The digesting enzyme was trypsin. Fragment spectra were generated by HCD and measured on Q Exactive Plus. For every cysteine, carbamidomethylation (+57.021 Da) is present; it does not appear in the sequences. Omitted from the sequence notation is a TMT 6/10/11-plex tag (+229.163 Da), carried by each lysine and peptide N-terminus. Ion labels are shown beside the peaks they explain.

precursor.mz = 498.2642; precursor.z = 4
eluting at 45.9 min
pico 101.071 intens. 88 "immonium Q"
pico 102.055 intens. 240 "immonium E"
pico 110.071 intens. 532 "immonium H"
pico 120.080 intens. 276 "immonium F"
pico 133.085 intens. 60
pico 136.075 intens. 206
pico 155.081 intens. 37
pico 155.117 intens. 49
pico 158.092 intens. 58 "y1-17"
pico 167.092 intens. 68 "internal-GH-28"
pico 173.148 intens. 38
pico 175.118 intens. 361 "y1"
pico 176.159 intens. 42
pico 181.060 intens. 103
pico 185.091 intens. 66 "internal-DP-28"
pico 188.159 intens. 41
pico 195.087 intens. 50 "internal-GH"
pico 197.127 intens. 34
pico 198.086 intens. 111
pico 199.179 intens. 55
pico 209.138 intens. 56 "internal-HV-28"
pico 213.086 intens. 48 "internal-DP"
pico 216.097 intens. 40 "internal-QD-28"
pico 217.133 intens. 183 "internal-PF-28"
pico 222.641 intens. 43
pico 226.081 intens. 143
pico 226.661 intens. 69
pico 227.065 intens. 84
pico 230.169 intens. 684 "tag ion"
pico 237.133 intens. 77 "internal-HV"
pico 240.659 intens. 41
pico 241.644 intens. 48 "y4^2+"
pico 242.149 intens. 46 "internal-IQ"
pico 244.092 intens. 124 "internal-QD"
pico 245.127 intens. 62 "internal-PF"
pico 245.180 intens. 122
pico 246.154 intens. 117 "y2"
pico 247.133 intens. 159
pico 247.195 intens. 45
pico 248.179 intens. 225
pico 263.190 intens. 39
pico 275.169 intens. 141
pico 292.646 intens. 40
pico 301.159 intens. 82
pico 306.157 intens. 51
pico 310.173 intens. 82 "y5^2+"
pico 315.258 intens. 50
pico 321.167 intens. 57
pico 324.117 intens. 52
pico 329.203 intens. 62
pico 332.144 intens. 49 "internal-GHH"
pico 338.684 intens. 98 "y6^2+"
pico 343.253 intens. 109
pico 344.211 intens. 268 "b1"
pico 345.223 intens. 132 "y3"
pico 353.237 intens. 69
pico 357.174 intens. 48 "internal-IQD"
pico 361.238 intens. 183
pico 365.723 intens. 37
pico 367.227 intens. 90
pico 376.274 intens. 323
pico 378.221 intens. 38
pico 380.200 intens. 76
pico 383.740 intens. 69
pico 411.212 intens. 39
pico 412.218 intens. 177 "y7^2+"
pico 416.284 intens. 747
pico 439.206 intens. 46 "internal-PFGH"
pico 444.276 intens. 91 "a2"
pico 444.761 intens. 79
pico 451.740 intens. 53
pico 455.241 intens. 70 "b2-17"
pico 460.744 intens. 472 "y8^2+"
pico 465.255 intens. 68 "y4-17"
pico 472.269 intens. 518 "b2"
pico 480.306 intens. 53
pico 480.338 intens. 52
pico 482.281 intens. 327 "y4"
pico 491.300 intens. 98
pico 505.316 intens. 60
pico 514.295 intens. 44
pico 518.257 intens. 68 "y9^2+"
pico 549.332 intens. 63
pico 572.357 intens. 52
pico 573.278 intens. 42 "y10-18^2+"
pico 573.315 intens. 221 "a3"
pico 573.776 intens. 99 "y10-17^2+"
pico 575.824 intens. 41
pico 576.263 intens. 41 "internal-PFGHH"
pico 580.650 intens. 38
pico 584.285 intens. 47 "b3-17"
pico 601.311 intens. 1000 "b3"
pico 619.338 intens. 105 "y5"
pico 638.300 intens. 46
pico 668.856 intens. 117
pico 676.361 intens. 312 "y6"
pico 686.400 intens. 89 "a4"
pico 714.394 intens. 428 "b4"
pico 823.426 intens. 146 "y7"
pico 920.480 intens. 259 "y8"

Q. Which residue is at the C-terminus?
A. Arginine, R.

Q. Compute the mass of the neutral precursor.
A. 1989.028 Da, where the mass equals 4 times (m/z − 1.00728).

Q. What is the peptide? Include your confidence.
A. NQELIQDPFGHHVAR
Probability correct: 0.99

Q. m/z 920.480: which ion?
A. m/z 920.480 corresponds to y8, i.e. the last 8 residues (PFGHHVAR), charge 1+.